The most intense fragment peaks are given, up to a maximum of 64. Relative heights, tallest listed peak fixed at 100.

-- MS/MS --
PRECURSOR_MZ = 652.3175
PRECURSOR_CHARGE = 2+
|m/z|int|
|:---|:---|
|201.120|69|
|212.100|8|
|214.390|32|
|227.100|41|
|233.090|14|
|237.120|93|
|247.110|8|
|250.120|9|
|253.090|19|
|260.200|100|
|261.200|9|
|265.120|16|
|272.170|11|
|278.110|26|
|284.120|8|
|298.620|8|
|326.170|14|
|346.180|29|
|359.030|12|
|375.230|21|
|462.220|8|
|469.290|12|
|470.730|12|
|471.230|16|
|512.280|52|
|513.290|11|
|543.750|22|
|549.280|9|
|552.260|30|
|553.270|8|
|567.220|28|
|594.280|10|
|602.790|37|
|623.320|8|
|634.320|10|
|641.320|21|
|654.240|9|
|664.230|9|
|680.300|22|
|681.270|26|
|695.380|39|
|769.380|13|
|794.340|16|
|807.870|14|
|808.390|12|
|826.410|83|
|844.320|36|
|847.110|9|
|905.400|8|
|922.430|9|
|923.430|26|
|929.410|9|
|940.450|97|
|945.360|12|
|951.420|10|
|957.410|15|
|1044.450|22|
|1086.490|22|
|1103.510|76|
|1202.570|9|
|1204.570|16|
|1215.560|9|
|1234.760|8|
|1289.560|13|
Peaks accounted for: y2 +IK at 260.200, y3 +D at 375.230, y4 +H at 512.280, y5 +E at 641.320, y6 +Q at 769.380, y7 +G at 826.410, y8 +N at 940.450, y8 2+ at 470.730, y9 +Y at 1103.510, y9 2+ at 552.260, y10 +T at 1204.570, y10 2+ at 602.790, b2 +VT at 201.120, b8 at 929.410, b9 +D at 1044.450, y5-H2O at 623.320, y7-H2O at 808.390, y8-H2O at 922.430, y8-NH3 at 923.430, y8-NH3 2+ at 462.220, y9-NH3 at 1086.490, y9-NH3 2+ at 543.750, y10-NH3 2+ at 594.280, b3-H2O at 346.180, internal-TY-H2O at 247.110, internal-TY at 265.120
Peptide: VTYNGQEHDIK (prob. 99%)
Modifications: none
Formula: C56H86N16O20
Calculated mass: 1302.6204 Da
Share of listed intensity explained: 55%
Bond coverage: 9 of 10
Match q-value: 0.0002

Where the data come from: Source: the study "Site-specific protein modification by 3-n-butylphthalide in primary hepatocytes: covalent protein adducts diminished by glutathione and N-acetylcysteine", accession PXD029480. Species of origin: Rattus norvegicus. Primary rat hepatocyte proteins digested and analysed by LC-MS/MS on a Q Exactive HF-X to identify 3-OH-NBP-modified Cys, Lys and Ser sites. The proteins had been digested by trypsin. The experiment used Q Exactive HF-X as its mass spectrometer.